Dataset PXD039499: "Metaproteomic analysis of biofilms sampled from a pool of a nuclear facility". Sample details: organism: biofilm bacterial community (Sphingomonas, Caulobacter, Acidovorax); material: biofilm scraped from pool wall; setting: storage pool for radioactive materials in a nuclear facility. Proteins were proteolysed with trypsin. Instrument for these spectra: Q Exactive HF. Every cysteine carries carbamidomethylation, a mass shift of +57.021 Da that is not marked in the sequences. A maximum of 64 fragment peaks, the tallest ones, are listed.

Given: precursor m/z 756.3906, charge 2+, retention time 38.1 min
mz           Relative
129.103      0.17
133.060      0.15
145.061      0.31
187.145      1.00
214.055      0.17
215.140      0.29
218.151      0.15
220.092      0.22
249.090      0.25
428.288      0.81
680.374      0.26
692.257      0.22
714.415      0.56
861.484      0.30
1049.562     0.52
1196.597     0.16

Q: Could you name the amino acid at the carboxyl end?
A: Lysine, symbol K.

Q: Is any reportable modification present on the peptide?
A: Yes; oxidation on M4.

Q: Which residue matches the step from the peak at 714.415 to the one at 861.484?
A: It works out to 147.069, which fits phenylalanine (F) (residue mass 147.068).

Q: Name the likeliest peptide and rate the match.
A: TITM(ox)STFGASAPLAK
Confidence in the match: 0.99

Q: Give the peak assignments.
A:
218.151: y2
428.288: y4
714.415: y8
861.484: y9
1049.562: y11
1196.597: y12
215.140: b2
129.103: y1-H2O
187.145: a2
249.090: int(TM(ox))

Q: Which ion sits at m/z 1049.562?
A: m/z 1049.562 represents y11, namely the last 11 residues (STFGASAPLAK), charge 1+.

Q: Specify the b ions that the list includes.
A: b2.